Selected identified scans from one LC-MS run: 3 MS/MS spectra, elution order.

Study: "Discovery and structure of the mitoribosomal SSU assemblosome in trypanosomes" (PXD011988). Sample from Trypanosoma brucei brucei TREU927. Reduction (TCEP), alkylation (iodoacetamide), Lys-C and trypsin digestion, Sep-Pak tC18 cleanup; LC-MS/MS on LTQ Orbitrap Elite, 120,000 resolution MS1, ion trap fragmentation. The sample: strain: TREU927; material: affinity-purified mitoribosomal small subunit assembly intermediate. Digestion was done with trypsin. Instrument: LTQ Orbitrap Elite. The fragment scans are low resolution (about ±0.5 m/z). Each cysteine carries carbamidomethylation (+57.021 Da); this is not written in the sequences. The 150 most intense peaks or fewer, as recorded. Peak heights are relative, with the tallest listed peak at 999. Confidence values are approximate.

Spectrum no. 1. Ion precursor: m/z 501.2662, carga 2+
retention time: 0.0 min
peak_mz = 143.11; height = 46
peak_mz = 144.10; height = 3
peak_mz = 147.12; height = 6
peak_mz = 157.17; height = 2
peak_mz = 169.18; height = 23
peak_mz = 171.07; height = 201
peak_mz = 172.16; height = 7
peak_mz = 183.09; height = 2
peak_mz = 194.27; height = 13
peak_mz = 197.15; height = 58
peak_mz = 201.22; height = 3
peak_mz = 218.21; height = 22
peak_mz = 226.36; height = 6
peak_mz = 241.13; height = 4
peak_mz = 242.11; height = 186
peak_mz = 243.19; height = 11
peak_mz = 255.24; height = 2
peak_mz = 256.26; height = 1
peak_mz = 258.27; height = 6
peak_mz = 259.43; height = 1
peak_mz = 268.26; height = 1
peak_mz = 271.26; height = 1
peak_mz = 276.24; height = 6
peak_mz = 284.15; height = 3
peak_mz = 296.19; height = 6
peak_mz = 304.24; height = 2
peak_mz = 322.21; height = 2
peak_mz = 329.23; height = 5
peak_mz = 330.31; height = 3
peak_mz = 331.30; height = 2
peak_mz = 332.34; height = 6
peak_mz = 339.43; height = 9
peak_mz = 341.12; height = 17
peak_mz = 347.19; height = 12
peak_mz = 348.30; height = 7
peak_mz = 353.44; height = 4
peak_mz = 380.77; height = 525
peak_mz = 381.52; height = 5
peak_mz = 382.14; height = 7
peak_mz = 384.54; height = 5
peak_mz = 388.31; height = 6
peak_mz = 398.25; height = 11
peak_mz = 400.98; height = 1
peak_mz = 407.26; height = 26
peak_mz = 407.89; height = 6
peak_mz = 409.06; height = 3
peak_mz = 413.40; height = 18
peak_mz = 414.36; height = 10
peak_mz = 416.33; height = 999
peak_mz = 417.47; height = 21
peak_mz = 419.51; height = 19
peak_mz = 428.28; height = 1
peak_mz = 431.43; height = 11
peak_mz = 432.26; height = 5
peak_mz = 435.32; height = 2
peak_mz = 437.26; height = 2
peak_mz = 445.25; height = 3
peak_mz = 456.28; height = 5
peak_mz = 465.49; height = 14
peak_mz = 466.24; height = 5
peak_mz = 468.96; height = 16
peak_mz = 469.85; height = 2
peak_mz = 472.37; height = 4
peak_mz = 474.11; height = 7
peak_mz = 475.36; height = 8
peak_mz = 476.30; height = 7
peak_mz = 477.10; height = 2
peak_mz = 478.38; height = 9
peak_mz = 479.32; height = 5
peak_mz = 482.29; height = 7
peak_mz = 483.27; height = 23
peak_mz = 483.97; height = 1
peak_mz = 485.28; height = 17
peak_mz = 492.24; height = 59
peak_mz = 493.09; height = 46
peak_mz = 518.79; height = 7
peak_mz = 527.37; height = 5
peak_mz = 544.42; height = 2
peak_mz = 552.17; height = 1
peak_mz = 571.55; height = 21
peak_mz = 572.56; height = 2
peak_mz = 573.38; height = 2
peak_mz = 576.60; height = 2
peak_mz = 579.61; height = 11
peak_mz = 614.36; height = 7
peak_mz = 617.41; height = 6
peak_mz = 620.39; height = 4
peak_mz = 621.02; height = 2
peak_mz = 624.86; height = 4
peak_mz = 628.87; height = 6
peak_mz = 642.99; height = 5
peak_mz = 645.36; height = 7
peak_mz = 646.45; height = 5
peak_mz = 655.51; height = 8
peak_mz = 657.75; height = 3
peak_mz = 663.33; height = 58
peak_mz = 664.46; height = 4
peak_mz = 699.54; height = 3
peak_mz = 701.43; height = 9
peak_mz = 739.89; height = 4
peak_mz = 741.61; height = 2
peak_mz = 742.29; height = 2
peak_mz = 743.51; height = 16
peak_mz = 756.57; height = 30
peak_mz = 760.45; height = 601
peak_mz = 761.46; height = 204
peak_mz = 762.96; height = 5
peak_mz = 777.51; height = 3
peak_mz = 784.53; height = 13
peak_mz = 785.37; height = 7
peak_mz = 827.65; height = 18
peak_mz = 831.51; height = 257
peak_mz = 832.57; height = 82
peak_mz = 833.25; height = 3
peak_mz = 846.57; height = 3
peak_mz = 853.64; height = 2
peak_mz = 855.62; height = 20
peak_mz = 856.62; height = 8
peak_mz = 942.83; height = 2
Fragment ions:
y_2 +AK	218.21
y_6	663.33
y_7 +P	760.45
y_7^2	380.77
y_8 +A	831.51
y_8^2	416.33
b_2 +AV	171.07
b_3 +A	242.11
b_9	855.62
y_8-18^2	407.26
a_2	143.11
a_8	756.57
precursor-18^2	492.24
y_6+i	664.46
y_7+i	761.46
y_8+i	832.57
b_9+i	856.62
Possible sequences:
  AVAPSTQEAK, 99%
Theoretical neutral mass: 1000.5189 Da
Protein: Small ribosomal subunit protein uS5 C-terminal domain-containing protein (Tb10.70.0530, Q38AX6)

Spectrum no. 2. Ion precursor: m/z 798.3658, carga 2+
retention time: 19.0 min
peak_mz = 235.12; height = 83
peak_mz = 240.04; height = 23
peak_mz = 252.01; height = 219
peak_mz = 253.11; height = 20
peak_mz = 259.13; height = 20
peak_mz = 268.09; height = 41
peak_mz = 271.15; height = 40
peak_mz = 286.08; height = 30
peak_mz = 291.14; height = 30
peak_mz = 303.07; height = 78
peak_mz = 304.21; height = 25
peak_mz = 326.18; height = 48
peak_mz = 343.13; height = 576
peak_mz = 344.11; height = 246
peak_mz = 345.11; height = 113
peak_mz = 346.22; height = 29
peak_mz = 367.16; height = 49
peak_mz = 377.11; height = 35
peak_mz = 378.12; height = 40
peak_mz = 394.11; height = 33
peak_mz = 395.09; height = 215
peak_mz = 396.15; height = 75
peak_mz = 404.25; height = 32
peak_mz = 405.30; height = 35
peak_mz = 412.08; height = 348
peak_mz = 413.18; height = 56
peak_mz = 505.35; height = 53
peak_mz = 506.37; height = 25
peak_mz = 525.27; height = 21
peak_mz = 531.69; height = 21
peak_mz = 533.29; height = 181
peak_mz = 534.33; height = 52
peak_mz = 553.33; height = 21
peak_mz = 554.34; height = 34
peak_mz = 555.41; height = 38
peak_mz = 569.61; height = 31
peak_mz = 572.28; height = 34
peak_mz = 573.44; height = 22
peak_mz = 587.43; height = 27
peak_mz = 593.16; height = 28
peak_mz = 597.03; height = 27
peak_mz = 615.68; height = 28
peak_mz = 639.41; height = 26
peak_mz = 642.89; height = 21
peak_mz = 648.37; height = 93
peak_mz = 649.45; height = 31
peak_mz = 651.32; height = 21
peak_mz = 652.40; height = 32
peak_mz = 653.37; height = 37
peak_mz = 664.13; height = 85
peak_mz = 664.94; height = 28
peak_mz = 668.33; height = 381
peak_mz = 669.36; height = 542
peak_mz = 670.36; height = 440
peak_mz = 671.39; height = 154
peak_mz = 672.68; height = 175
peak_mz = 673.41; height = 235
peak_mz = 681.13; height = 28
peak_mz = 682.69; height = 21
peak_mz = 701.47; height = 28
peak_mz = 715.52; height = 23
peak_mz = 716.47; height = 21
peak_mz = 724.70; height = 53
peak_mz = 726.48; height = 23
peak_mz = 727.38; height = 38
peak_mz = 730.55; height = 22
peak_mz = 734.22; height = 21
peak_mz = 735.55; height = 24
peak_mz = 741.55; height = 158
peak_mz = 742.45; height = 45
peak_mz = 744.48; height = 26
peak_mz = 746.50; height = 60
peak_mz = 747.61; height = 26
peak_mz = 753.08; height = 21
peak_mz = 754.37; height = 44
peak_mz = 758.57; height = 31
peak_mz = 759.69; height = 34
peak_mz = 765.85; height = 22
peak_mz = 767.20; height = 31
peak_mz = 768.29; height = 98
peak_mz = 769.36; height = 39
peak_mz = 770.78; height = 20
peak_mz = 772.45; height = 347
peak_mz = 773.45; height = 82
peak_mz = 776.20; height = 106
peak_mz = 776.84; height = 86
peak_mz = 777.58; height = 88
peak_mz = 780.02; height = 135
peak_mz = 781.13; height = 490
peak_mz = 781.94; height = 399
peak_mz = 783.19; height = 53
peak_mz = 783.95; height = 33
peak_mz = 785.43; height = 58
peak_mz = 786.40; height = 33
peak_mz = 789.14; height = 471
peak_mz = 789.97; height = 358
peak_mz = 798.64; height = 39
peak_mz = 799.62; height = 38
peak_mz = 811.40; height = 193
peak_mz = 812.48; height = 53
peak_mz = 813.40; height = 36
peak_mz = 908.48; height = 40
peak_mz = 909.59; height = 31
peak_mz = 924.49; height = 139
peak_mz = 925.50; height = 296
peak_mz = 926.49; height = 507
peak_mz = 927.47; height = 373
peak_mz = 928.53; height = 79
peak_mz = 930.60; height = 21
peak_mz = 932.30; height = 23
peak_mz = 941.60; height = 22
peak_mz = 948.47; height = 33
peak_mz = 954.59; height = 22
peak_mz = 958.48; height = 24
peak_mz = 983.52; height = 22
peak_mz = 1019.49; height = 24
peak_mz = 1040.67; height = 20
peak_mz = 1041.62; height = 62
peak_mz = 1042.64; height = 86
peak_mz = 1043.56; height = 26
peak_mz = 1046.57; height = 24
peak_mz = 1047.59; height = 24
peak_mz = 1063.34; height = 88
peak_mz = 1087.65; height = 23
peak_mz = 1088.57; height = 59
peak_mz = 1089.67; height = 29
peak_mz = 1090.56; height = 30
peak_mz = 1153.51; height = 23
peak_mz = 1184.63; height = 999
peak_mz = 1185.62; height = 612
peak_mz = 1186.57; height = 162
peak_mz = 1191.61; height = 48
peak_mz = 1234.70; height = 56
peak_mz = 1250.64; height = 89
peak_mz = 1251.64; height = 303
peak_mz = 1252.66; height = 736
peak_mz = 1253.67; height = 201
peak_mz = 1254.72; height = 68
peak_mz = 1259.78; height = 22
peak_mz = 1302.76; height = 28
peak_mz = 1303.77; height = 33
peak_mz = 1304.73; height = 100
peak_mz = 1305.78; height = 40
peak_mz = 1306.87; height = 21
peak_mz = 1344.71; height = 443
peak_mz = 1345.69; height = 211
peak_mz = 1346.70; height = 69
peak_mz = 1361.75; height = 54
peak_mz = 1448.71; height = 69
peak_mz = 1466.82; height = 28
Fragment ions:
y_5	533.29
y_6 +D	648.37
y_7 +Y	811.40
y_8 +L	924.49
y_9 +Y	1087.65
y_10 +P	1184.63
y_11 +C	1344.71
y_12^2 +H	741.55
b_2 +NH	252.01
b_3 +C	412.08
b_6 +PYL	785.43
b_7 +Y	948.47
b_8 +D	1063.34
b_2-17	235.12
b_3-18	394.11
b_3-17	395.09
b_6-17	768.29
b_11-18	1304.73
precursor-18^2	789.14
b_3-17+i	396.15
b_3+i	413.18
y_5+i	534.33
y_6+i	649.45
b_6-17+i	769.36
b_6+i	786.40
y_7+i	812.48
y_10+i	1185.62
b_11-18+i	1305.78
y_11+i	1345.69
Possible sequences:
  NHCPYLYDTASVR, 98%
Theoretical neutral mass: 1594.7198 Da
Protein: Uncharacterized protein (Tb07.27E10.570, Q57ZG1)

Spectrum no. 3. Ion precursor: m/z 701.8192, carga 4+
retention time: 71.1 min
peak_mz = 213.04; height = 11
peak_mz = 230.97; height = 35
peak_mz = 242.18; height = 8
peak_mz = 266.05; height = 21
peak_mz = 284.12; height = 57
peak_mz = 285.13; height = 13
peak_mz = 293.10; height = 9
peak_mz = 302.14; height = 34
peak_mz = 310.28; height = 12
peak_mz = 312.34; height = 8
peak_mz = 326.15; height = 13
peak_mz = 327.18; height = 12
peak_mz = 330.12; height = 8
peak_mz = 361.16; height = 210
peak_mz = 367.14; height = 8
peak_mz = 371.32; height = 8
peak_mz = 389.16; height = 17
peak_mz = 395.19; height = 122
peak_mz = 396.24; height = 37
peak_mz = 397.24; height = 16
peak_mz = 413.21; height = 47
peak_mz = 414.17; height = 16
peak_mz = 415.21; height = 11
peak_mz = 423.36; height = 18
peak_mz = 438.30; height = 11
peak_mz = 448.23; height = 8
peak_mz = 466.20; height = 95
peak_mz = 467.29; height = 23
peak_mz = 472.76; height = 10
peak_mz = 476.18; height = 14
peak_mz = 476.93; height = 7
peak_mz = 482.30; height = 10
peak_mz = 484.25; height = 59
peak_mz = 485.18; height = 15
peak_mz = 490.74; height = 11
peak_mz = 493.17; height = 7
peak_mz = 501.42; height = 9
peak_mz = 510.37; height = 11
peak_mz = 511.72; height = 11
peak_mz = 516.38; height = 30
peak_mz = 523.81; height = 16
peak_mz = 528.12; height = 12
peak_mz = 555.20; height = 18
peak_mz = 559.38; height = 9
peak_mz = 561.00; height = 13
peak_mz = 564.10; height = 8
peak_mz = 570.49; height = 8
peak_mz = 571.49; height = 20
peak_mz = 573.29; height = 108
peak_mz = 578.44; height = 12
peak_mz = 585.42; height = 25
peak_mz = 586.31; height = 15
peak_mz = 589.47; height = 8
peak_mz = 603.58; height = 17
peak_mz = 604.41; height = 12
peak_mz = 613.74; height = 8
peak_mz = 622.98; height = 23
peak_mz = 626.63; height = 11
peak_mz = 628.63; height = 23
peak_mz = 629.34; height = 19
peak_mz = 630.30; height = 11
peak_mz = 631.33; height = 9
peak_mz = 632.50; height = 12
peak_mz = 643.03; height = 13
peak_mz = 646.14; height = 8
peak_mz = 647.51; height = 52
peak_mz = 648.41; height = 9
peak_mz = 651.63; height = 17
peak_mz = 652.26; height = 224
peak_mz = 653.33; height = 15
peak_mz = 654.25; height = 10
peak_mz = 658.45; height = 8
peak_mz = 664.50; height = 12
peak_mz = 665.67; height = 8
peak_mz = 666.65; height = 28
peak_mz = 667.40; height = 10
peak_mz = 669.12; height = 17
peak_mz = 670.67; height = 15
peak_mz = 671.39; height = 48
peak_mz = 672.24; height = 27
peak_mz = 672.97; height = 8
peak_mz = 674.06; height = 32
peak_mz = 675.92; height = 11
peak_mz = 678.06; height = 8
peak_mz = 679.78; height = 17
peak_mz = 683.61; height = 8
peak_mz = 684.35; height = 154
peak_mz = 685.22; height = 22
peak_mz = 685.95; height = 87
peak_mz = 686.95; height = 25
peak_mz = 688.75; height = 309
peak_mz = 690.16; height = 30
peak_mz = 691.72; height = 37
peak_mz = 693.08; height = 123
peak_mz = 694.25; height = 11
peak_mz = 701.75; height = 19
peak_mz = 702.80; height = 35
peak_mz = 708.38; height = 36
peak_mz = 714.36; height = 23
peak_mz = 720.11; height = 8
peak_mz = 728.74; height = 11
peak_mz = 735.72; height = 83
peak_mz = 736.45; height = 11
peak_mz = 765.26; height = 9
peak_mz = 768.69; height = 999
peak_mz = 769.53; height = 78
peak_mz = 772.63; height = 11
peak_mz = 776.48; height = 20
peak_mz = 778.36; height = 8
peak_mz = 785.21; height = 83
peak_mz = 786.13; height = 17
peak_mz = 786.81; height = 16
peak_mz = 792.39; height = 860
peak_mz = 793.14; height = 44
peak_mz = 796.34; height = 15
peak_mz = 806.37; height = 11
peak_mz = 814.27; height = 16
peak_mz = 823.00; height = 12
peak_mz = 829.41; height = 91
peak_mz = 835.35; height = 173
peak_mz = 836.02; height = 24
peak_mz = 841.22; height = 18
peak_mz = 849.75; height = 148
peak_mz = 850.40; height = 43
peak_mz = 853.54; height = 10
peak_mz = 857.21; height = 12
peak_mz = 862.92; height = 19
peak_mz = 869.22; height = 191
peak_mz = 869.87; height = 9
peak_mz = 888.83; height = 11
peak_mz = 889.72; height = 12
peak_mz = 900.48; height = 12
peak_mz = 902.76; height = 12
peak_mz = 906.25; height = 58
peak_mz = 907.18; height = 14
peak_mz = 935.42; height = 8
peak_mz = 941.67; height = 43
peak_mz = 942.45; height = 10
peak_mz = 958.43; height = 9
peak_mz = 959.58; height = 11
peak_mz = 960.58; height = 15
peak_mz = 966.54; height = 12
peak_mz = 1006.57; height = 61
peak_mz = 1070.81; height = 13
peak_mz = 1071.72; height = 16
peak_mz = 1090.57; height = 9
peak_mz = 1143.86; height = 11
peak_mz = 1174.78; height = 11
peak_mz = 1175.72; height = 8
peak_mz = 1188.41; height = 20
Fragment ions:
y_11^2	685.95
y_12^2 +V	735.72
y_13^2 +V	785.21
y_14^2 +E	849.75
y_16^2 +AL	941.67
y_19^3 +YEE	768.69
y_20^3 +A	792.39
y_21^3 +E	835.35
y_22^3 +T	869.22
b_3 +EAT	302.14
b_3-18	284.12
b_4-18	413.21
b_5-18	484.25
y_21-18^3 or y_21-17^3	829.41
b_4-18+i	414.17
b_5-18+i	485.18
Possible sequences:
  EATEAYEEALEVVNSFHNWGESHR, 99%
Theoretical neutral mass: 2803.2474 Da
Protein: Tetratricopeptide repeat (Tb06.4F7.470, Q585Z1)